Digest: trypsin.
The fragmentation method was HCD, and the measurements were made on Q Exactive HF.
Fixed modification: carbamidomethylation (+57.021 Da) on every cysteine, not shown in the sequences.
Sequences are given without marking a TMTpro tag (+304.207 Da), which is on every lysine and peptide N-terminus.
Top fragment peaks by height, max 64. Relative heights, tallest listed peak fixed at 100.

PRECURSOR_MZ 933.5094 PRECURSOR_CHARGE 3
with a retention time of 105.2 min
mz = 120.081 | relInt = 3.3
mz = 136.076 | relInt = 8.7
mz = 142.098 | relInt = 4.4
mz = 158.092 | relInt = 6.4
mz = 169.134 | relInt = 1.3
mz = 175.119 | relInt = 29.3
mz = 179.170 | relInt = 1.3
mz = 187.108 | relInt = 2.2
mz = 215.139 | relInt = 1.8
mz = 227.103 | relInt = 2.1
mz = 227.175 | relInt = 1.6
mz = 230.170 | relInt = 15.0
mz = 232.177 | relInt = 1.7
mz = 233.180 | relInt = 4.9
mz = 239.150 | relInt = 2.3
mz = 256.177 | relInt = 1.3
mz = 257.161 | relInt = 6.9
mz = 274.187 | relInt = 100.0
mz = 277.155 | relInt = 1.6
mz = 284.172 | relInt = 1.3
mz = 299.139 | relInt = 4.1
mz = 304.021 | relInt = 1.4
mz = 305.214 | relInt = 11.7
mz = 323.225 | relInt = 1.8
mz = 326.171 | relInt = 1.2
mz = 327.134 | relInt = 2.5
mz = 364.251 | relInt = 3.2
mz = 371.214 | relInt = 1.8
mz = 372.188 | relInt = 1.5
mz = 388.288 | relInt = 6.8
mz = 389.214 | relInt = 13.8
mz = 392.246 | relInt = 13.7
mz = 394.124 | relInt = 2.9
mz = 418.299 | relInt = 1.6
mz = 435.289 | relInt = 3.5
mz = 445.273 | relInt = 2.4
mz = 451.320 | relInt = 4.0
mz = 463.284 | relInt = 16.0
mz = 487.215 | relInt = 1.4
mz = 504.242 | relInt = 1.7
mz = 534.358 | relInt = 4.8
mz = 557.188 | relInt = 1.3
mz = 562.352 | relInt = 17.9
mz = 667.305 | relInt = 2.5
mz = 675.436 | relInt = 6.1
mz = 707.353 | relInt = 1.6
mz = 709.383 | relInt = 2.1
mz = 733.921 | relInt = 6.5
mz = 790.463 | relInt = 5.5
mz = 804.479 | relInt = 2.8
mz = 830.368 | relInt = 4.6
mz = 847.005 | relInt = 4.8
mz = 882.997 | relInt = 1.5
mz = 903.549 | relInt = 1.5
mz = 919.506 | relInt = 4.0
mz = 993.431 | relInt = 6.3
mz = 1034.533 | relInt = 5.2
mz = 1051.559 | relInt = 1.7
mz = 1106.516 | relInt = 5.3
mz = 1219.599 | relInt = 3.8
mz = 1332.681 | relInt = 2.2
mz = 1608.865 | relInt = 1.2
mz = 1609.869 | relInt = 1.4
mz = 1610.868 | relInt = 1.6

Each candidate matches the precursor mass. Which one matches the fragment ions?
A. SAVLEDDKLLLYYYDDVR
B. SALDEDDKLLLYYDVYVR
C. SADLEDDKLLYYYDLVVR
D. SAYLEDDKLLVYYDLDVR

A: SAVLEDDKLLLYYYDDVR. Number of matched b and y ions: 22 for A, 5 for B, 4 for C and 5 for D.

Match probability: 0.99
Identified fragments: immonium Y 136.076, y1-NH3 158.092, y1 175.119, internal LL 227.175, y2-H2O 256.177, y2-NH3 257.161, y2 274.187, internal LY 277.155, internal YY-CO 299.139, whole tag 305.214, internal YY 327.134, a1 364.251, y3-NH3 372.188, y3 389.214, b1 392.246, internal YDD 394.124, a2 435.289, b2-H2O 445.273, b2 463.284, y4-NH3 487.215, y4 504.242, a3 534.358, internal YYDD 557.188, b3 562.352, y5 667.305, b4 675.436, b8++ 733.921, b9++ 790.463, b5 804.479, y6 830.368, b10++ 847.005, y11++ 882.997, b11++ 903.549, b6 919.506, y7 993.431, b7 1034.533, y8 1106.516, y9 1219.599, y10 1332.681